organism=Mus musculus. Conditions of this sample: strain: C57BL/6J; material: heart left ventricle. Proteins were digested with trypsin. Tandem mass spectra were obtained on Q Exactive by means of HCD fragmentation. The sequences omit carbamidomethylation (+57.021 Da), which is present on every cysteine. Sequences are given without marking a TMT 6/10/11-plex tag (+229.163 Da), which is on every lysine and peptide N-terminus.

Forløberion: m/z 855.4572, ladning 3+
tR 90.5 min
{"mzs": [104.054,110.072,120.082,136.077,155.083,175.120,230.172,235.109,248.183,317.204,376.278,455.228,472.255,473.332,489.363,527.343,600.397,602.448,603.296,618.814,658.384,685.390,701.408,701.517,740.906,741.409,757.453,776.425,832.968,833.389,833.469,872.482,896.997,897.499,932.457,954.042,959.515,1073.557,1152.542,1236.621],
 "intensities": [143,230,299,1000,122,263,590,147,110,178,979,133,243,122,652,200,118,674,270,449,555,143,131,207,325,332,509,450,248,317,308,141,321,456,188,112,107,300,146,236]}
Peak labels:
376.278  y1+ +K
489.363  y2+ +I
602.448  y3+ +L
701.517  y4+ +V
317.204  b1+ +S
527.343  b3+ +PL
658.384  b4+ +M
757.453  b5+ +V
872.482  b6+ +N(+0.98)
959.515  b7+ +S
1073.557  b8+ +N
1236.621  b9+ +Y
235.109  int YA
104.054  immonium M
120.082  immonium F
136.077  immonium Y
230.172  whole tag
ID: SPLMVN(+0.98)SNYYAMDFVLIK
Estimated confidence: 99%
Alternatives: none in contention
Chemical formula: C113[13C]8H188N22[15N]2O32S2 | Error: +1.0 ppm | Backbone bonds with an ion: 12 of 17 | Protein: Carnitine O-palmitoyltransferase 1, muscle isoform (Cpt1b, Q924X2)